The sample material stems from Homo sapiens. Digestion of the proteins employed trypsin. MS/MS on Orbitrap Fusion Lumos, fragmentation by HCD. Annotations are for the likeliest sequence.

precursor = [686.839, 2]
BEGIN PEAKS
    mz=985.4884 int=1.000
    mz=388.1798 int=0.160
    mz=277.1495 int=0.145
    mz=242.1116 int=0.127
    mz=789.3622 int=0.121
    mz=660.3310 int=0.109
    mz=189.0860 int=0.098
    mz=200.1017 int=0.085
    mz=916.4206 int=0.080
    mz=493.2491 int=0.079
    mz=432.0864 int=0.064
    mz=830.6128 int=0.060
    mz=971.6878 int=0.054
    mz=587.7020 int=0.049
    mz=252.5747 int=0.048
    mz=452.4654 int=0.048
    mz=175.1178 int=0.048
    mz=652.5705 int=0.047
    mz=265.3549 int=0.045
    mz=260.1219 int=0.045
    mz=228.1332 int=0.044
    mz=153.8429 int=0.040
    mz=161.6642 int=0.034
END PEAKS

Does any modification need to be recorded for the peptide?
No, there is none to report.

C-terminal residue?
The residue is arginine (R).

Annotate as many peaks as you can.
  175.1178 y1 +R
  660.3310 y6
  789.3622 y7 +E
  985.4884 y9 +PV
  493.2491 y9²⁺
  189.0860 b2 +TS
  260.1219 b3 +A
  388.1798 b4 +Q
  242.1116 b3-H2O
  200.1017 int(AQ)
  228.1332 int(GAV)

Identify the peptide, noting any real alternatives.
TSAQPVEGAVEER
Probability: 99%

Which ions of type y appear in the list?
y1, y6, y7 and y9.

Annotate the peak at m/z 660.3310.
m/z 660.3310 corresponds to y6, i.e. the last 6 residues (GAVEER), charge 1+.

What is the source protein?
Regulating synaptic membrane exocytosis protein 1 (RIMS1, Q86UR5), residues 296 to 308.

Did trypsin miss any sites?
No missed sites.